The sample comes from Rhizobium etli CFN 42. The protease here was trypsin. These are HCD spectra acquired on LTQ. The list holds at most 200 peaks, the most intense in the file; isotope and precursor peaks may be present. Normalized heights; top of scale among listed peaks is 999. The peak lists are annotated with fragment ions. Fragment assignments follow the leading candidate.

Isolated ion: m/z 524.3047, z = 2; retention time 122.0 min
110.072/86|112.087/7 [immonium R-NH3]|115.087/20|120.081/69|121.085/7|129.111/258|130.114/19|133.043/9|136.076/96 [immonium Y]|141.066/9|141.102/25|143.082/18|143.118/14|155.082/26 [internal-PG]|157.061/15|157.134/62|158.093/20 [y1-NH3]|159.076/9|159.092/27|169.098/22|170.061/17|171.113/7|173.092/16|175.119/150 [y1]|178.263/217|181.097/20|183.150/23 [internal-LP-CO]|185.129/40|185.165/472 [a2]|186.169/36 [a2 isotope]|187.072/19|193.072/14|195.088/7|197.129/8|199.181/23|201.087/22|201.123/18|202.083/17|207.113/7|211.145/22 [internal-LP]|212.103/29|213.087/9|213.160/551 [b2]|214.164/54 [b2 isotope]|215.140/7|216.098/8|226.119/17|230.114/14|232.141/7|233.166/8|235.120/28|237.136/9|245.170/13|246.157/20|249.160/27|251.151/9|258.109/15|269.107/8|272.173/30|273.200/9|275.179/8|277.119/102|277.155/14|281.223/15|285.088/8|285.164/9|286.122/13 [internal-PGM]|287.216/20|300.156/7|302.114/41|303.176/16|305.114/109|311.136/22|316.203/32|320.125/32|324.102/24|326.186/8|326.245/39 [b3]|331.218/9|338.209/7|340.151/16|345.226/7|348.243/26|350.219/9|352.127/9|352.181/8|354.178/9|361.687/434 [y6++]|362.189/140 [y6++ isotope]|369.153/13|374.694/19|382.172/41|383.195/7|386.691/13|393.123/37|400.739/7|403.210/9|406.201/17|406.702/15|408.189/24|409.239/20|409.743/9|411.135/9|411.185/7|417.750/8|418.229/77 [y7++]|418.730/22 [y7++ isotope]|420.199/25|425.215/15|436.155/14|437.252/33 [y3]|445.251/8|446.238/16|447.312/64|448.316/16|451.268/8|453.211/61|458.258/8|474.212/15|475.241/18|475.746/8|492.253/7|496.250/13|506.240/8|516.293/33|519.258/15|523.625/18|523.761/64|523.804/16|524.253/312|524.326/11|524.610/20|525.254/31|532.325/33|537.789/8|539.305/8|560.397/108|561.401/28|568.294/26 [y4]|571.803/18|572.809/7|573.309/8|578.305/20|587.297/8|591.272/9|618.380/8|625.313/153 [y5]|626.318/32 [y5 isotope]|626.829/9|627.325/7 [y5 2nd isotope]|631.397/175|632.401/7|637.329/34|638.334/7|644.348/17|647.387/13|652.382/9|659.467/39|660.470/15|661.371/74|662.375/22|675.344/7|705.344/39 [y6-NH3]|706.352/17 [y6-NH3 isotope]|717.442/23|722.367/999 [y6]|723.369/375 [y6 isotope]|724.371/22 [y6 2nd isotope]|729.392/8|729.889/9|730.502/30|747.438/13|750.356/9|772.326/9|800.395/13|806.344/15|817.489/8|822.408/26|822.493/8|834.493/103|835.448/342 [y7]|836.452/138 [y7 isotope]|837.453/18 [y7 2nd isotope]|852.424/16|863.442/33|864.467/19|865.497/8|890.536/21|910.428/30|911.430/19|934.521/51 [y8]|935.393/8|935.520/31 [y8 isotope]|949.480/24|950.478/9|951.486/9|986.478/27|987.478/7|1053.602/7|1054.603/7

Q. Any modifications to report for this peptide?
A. The answer is no.

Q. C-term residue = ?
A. Arginine, R.

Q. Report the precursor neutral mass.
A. Applying (m/z − 1.00728) × 2 yields 1046.595 Da.

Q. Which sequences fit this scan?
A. IVLPGMYVR
Match probability: 99%
Other candidates: n/a

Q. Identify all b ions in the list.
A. b2 and b3.

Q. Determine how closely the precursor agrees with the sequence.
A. Error +0.2 ppm vs. calculated m/z 524.3046.